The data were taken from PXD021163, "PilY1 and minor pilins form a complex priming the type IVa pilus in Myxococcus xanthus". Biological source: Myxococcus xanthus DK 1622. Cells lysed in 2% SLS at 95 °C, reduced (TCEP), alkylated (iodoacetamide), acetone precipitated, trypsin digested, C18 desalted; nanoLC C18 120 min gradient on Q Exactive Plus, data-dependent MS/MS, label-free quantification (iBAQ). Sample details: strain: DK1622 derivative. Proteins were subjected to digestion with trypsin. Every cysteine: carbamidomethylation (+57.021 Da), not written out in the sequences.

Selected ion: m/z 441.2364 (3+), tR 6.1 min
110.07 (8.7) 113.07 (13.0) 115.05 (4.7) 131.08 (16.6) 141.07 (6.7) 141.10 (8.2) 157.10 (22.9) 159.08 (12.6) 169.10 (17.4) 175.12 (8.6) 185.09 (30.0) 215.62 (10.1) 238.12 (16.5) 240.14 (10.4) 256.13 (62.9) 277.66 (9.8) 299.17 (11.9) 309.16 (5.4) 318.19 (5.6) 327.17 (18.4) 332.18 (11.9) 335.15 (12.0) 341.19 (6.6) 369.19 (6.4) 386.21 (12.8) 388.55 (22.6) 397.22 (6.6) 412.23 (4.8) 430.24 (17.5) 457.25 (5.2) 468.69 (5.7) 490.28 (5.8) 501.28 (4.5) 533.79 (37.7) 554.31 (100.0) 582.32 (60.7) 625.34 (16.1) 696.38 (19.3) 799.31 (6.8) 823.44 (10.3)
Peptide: GTPSRPPQAPASR - 0.99
Modifications: none
Formula: C55H92N20O18
Calculated monoisotopic mass: 1320.6898 Da
Intensity explained: 61%
Bond coverage: 7 of 12
Protein match: Aminopeptidase (MXAN_7158, Q1CWF2)
Position in protein: 905-917
Order not fixed by the main ion series: G1-T2, P6-Q8, P10-S12
Ions assigned: {"256.13": "b3", "582.32": "y11(2+)", "533.79": "y10(2+)", "185.09": "int PS", "157.10": "int PS-CO", "388.55": "y11(3+)", "327.17": "int APAS", "430.24": "y4", "169.10": "int AP", "131.08": "a2", "238.12": "b3-H2O", "159.08": "b2", "240.14": "int APA", "823.44": "y8", "215.62": "y4(2+)", "175.12": "y1", "141.10": "int AP-CO", "141.07": "b2-H2O", "341.19": "int PSR", "490.28": "y9(2+)", "412.23": "y8(2+)", "501.28": "y5"}